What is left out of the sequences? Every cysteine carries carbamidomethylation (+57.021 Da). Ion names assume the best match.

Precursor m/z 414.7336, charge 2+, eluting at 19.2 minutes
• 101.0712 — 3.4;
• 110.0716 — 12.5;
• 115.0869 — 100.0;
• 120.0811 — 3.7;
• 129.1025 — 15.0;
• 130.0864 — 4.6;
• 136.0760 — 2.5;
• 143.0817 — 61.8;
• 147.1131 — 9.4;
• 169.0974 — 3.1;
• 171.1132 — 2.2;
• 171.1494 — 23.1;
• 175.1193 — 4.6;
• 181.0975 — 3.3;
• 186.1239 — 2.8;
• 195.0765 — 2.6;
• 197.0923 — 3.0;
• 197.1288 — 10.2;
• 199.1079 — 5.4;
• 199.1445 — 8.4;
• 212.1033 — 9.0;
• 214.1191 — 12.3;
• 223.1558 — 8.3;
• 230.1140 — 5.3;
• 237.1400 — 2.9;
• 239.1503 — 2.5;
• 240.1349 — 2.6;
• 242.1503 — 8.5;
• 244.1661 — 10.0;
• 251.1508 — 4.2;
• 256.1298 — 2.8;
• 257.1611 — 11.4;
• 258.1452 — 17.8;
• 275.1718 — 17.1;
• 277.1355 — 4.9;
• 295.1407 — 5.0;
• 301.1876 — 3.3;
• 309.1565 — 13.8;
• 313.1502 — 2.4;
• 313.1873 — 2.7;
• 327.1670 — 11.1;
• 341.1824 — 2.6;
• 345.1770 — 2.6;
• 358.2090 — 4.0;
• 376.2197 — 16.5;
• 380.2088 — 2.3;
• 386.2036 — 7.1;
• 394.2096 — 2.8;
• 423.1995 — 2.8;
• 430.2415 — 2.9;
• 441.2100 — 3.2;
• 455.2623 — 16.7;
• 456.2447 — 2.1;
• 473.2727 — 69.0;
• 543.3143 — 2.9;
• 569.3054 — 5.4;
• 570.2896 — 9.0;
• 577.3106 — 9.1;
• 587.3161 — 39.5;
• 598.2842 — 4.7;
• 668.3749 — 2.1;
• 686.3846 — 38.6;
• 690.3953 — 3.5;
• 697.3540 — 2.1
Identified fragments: 147.1131 y1+ | 275.1718 y2+ | 376.2197 y3+ | 473.2727 y4+ | 237.1400 y4++ | 587.3161 y5+ | 686.3846 y6+ | 143.0817 b1+ | 242.1503 b2+ | 129.1025 y1-H2O+ | 130.0864 y1-NH3+ | 257.1611 y2-H2O+ | 258.1452 y2-NH3+ | 358.2090 y3-H2O+ | 455.2623 y4-H2O+ | 456.2447 y4-NH3+ | 569.3054 y5-H2O+ | 570.2896 y5-NH3+ | 668.3749 y6-H2O+ | 115.0869 a1+ | 171.1132 internal PT-CO | 181.0975 internal PT-H2O | 186.1239 internal VN-CO | 199.1079 internal PT | 212.1033 internal NP | 214.1191 internal VN | 230.1140 internal TQ | 295.1407 internal NPT-H2O | 309.1565 internal PTQ-H2O | 313.1502 internal NPT | 327.1670 internal PTQ | 441.2100 internal NPTQ | 101.0712 immonium Q
Peptide call: (+43.01)-VVNPTQK [99%]
PTMs: carbamylation on the N-terminus; Formula: C35H61N11O12; Backbone bonds with an ion: 6 of 6

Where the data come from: Taxonomy: Homo sapiens. Sample conditions: clinical group: histologically normal; time: adult; material: kidney; extract: basic reversed-phase peptide fractionation; method: basic reversed-phase fractionation, LTQ Orbitrap Velos; fraction: 23. Protease: trypsin. Ion dissociation was performed by HCD.